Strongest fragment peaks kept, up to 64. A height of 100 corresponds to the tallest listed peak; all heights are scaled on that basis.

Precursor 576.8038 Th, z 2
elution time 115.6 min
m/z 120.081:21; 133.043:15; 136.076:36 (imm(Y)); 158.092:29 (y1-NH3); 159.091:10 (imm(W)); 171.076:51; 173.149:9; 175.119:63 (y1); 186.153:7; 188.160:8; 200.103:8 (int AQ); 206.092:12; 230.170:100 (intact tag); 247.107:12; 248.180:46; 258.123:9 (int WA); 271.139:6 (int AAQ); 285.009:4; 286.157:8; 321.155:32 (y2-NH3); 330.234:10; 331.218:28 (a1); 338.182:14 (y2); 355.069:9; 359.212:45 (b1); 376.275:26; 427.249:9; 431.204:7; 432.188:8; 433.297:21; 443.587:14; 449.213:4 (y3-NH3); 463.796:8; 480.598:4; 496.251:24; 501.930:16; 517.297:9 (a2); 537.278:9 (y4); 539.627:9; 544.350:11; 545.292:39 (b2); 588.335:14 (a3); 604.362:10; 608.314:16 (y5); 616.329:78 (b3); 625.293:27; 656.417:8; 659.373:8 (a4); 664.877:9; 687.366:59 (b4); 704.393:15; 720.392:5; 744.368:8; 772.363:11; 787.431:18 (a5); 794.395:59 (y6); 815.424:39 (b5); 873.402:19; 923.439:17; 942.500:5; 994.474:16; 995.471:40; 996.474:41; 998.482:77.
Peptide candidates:
1. (tmt)-EWAAQYR (confidence 99%)
Explained intensity: 52%; Backbone bonds with an ion: 6 of 6; Protein match: Melanoma-associated antigen D2 (MAGED2, Q9UNF1); Location: 470-476; Taxon: Homo sapiens; Neutral mass: 1151.593 Da; Residues the ladder does not order: none

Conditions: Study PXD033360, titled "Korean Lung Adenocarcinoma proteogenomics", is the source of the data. The sample derives from Homo sapiens. enzyme=trypsin. Instrument used: Q Exactive. Fragmentation used: HCD.